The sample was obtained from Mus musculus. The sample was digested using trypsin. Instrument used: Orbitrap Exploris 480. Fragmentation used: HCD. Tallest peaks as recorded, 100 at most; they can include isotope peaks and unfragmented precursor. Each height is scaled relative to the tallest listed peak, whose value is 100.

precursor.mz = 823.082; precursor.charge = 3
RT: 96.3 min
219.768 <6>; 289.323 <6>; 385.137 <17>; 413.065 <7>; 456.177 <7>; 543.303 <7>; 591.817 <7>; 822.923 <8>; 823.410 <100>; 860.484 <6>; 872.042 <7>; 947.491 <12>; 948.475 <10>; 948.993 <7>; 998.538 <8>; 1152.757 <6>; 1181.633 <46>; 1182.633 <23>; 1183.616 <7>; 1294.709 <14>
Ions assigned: y8 860.484, y11 +PHS 1181.633, y12 +L 1294.709, y17++ 948.475, b4-NH3 385.137, b5-NH3 456.177, y11 iso1 1182.633
Putative IDs:
* QSDAAVEEETILPHSSSVAEVLR	60%